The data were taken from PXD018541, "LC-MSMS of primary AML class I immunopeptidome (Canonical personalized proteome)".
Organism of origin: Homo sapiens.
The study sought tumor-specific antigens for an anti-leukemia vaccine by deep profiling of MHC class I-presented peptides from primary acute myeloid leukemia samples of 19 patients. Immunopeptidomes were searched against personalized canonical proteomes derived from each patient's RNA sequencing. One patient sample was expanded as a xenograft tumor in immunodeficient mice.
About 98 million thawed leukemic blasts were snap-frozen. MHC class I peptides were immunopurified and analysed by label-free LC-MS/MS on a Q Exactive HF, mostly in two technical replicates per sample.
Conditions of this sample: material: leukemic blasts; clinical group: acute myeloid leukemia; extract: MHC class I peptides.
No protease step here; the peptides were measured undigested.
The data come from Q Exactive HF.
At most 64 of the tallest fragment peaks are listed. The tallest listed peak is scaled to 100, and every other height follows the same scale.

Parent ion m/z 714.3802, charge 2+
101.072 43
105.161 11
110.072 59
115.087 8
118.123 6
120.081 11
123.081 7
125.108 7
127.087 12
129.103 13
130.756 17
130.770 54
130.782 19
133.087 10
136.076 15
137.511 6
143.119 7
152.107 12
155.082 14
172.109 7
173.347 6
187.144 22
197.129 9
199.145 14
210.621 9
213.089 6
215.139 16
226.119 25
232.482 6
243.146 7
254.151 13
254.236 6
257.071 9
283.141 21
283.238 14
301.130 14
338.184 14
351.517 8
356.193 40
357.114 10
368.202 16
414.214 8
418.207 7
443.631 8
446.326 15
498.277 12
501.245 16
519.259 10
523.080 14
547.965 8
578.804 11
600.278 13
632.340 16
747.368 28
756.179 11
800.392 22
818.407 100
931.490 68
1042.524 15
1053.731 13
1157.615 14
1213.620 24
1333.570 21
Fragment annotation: 818.41: y(7), 931.49: y(8), 110.07: imm. H, 101.07: imm. Q, 356.19: y(3), 747.37: y(6), 226.12: int(PQ), 1213.62: y(11), 187.14: a(2), 800.39: y(7)-H2O, 283.14: int(GPQ), 501.25: y(4)-H2O, 215.14: b(2), 632.34: y(5), 136.08: imm. Y, 1042.52: y(9)-NH3, 301.13: int(YH), 155.08: int(GP), 338.18: y(3)-H2O, 254.15: b(3)-H2O, 127.09: int(GP-CO), 578.80: y(10)^2, 519.26: y(4), 197.13: b(2)-H2O, 414.21: int(LYH)
Top candidate: LTGPQLADLYHSL, 99%
PTMs: none
Molecular formula: C65H102N16O20
Calculated mass: 1426.7456 Da
Error: +0.2 ppm
Intensity explained: 59%
From protein: Enolase 1 (ENO1, P00924)
Position in protein: 274-286
Taxon: Saccharomyces cerevisiae
Precursor neutral mass: 1426.746 Da
Residues whose order the peaks leave open: L1-T2, P4-Q5, H11-L13